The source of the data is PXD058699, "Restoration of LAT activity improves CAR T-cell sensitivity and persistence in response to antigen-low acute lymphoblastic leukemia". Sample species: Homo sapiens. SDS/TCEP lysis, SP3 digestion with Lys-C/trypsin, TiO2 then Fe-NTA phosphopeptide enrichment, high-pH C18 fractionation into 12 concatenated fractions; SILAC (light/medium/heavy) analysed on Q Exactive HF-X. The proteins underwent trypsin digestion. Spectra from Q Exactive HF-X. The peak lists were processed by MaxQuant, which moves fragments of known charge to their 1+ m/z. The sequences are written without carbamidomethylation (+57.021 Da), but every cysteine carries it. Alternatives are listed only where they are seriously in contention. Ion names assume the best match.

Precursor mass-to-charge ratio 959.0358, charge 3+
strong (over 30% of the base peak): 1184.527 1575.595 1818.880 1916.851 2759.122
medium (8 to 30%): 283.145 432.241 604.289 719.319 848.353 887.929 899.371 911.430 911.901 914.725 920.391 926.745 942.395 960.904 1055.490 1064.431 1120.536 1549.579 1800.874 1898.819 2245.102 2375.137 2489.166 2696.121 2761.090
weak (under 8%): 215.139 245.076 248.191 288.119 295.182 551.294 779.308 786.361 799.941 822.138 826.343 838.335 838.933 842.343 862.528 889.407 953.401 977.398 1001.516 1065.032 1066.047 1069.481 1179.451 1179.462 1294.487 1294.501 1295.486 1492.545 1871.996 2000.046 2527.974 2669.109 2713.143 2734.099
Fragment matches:
m/z 215.139: b2+
m/z 295.182: y2+
m/z 432.241: y3+
m/z 551.294: b5+
m/z 604.289: y5+
m/z 719.319: y6+
m/z 848.353: y7+
m/z 942.395: b8+
m/z 977.398: y8+
m/z 1055.490: b9+
m/z 1064.431: y9+
m/z 1179.462: y10+
m/z 1184.527: b10+
m/z 1294.487: y11+
m/z 1295.486: y11+ isotope
m/z 1492.545: y13-H3PO4+
Possible peptides:
- TLQAHM[Oxidation]EDLETS[Phospho]EDDSEEDGDHNR[Label:13C(6)] [75%]
- TLQAHM[Oxidation]EDLET[Phospho]SEDDSEEDGDHNR[Label:13C(6)] [20%]
Neutral mass: 2874.086 Da